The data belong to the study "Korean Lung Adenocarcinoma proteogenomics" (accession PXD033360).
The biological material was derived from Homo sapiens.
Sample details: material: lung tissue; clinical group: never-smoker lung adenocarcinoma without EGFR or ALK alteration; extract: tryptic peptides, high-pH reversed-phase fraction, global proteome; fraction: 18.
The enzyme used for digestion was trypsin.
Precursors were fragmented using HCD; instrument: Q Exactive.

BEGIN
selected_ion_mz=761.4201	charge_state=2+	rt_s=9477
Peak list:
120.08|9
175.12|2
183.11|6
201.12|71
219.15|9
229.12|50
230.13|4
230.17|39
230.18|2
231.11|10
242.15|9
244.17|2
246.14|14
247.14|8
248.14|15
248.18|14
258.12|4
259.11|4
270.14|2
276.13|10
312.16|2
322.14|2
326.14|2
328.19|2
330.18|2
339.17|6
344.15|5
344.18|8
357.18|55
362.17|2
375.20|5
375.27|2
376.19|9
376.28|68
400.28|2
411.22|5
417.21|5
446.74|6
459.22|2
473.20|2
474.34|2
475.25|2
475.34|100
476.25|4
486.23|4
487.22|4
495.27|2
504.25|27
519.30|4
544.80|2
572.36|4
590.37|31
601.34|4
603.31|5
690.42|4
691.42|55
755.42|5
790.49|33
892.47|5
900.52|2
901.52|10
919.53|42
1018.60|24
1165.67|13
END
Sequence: DLQFVEVTDVK(+229.16)
Probability correct: 0.99
Bonds covered: 9 of 10
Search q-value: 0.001
Source protein: Fibronectin (FN1, P02751)
Location: 912-922
Measured neutral mass: 1520.826 Da
Identified fragments:
376.28  y1 +K(+229.16)
475.34  y2 +V
590.37  y3 +D
691.42  y4 +T
790.49  y5 +V
919.53  y6 +E
1018.60  y7 +V
1165.67  y8 +F
229.12  b2 +DL
357.18  b3 +Q
504.25  b4 +F
603.31  b5 +V
572.36  y3-H2O
901.52  y6-H2O
339.17  b3-H2O
486.23  b4-H2O
487.22  b4-NH3
201.12  a2
476.25  a4
219.15  int. FV-CO
242.15  int. LQ
247.14  int. FV
248.14  int. QF-CO
276.13  int. QF
328.19  int. VEV
375.20  int. QFV
376.19  int. FVE
475.25  int. FVEV
120.08  immonium F
230.17  cleaved tag